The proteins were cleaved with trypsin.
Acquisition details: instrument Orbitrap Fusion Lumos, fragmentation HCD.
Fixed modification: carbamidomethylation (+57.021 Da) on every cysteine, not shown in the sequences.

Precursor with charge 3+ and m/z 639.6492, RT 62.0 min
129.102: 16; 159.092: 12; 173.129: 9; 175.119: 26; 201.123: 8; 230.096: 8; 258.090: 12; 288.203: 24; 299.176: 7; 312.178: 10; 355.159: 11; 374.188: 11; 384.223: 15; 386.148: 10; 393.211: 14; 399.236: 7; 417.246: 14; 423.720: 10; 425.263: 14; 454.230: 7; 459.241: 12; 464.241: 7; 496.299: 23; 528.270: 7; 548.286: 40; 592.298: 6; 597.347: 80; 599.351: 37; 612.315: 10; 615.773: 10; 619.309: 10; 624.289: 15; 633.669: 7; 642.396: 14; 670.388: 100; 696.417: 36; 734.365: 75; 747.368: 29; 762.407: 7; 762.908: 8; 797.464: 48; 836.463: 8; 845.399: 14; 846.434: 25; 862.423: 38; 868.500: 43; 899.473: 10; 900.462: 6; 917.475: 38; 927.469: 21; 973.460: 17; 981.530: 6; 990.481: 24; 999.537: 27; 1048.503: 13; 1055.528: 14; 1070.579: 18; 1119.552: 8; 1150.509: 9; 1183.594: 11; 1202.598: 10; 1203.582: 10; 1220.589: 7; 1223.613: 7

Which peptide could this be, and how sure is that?
LSRLEAPCQQWMELR 0.90

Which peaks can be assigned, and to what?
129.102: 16 unassigned; 159.092: 12 Imm-W; 173.129: 9 a2; 175.119: 26 y1; 201.123: 8 b2; 230.096: 8 internal-PC-CO; 258.090: 12 internal-PC; 288.203: 24 y2; 299.176: 7 unassigned; 312.178: 10 unassigned; 355.159: 11 unassigned; 374.188: 11 unassigned; 384.223: 15 b7++; 386.148: 10 internal-PCQ; 393.211: 14 unassigned; 399.236: 7 y3-H2O; 417.246: 14 y3; 423.720: 10 unassigned; 425.263: 14 unassigned; 454.230: 7 unassigned; 459.241: 12 unassigned; 464.241: 7 b8++; 496.299: 23 unassigned; 528.270: 7 b9++; 548.286: 40 y4; 592.298: 6 b10++; 597.347: 80 unassigned; 599.351: 37 b5; 612.315: 10 unassigned; 615.773: 10 y9-NH3++; 619.309: 10 unassigned; 624.289: 15 y9++; 633.669: 7 unassigned; 642.396: 14 a6; 670.388: 100 b6; 696.417: 36 unassigned; 734.365: 75 y5; 747.368: 29 unassigned; 762.407: 7 unassigned; 762.908: 8 unassigned; 797.464: 48 unassigned; 836.463: 8 unassigned; 845.399: 14 y6-NH3; 846.434: 25 unassigned; 862.423: 38 y6; 868.500: 43 unassigned; 899.473: 10 a8; 900.462: 6 unassigned; 917.475: 38 unassigned; 927.469: 21 b8; 973.460: 17 y7-NH3; 981.530: 6 unassigned; 990.481: 24 y7; 999.537: 27 unassigned; 1048.503: 13 unassigned; 1055.528: 14 b9; 1070.579: 18 unassigned; 1119.552: 8 unassigned; 1150.509: 9 y8; 1183.594: 11 b10; 1202.598: 10 unassigned; 1203.582: 10 unassigned; 1220.589: 7 unassigned; 1223.613: 7 unassigned

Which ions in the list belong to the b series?
b2, b5, b6, b7, b8, b9 and b10.

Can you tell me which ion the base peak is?
m/z: 670.388 | Ion: b6 | Description: the first 6 residues (LSRLEA), charge 1+

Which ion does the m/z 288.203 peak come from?
m/z 288.203: y2, the last 2 residues (LR), charge 1+.

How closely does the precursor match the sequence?
The error is -7.2 ppm, given a calculated m/z of 639.6538.